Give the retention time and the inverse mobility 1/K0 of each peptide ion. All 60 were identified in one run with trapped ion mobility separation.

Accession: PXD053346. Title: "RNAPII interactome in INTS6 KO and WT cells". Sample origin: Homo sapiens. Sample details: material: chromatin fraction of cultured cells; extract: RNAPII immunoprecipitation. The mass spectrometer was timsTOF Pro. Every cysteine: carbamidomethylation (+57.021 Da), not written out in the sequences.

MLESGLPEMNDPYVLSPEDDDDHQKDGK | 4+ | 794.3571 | 29.1 min | 0.939
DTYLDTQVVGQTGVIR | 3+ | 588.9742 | 28.9 min | 0.854
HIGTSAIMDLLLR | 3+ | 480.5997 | 39.1 min | 0.775
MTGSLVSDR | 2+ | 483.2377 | 13.0 min | 0.798
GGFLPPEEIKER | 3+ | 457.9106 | 20.4 min | 0.775
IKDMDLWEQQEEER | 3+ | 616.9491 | 21.9 min | 0.825
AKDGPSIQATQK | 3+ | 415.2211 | 7.1 min | 0.708
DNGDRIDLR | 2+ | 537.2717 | 12.7 min | 0.831
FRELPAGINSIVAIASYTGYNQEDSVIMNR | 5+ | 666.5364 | 42.1 min | 0.903
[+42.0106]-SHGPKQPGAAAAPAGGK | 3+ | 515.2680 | 7.1 min | 0.800
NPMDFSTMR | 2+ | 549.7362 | 22.1 min | 0.845
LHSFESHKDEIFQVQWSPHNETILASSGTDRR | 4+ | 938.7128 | 24.8 min | 1.076
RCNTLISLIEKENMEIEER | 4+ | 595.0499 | 32.1 min | 0.834
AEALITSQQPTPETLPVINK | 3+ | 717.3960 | 29.6 min | 0.861
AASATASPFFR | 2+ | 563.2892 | 22.5 min | 0.852
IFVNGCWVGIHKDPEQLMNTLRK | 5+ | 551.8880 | 29.5 min | 0.824
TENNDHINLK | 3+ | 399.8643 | 9.5 min | 0.709
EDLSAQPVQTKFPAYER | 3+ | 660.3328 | 21.3 min | 0.851
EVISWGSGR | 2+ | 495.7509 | 19.7 min | 0.797
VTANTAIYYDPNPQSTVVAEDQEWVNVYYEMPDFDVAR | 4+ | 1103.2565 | 42.7 min | 1.156
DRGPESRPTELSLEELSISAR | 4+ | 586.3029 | 27.8 min | 0.858
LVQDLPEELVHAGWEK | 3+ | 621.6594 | 33.1 min | 0.869
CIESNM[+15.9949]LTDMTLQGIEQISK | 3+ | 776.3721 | 39.1 min | 0.972
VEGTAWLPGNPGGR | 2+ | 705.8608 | 24.4 min | 0.938
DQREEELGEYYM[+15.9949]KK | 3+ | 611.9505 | 15.0 min | 0.879
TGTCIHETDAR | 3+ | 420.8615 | 6.5 min | 0.717
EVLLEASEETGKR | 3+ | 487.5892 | 15.7 min | 0.790
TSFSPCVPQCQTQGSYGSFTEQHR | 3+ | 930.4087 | 22.2 min | 0.958
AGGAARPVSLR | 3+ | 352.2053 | 9.4 min | 0.698
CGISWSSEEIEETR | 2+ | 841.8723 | 25.1 min | 1.024
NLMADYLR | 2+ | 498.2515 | 26.9 min | 0.864
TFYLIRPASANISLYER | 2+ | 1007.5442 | 31.5 min | 1.198
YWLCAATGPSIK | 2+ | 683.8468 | 27.6 min | 0.959
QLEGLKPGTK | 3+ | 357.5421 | 10.3 min | 0.727
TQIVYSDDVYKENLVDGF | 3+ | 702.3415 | 33.7 min | 0.916
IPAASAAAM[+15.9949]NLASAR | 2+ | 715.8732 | 19.9 min | 0.967
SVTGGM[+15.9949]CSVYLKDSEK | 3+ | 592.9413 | 13.9 min | 0.836
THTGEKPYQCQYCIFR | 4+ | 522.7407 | 18.4 min | 0.832
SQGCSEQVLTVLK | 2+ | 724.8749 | 24.6 min | 0.964
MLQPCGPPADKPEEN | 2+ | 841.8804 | 15.3 min | 1.034
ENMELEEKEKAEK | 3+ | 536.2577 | 8.6 min | 0.781
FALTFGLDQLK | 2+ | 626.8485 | 38.9 min | 0.938
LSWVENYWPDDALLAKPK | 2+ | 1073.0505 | 36.8 min | 1.247
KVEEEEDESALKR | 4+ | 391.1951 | 8.4 min | 0.720
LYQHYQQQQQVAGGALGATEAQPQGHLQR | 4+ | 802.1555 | 17.3 min | 1.006
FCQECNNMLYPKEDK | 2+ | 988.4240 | 16.9 min | 1.107
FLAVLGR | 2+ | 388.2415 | 26.3 min | 0.751
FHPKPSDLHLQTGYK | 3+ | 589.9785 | 15.5 min | 0.847
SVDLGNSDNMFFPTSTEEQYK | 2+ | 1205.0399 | 32.6 min | 1.232
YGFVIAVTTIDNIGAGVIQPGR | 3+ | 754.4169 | 42.7 min | 0.987
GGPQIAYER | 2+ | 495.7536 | 13.9 min | 0.808
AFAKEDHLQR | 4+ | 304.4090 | 7.8 min | 0.665
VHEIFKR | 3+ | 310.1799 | 8.1 min | 0.664
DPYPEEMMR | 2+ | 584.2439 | 21.1 min | 0.861
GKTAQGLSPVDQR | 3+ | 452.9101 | 10.0 min | 0.718
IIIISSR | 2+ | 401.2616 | 19.7 min | 0.768
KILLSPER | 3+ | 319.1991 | 13.9 min | 0.702
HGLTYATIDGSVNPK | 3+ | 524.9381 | 18.5 min | 0.841
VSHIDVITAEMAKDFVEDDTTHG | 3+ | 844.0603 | 34.0 min | 0.952
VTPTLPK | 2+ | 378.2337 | 14.5 min | 0.728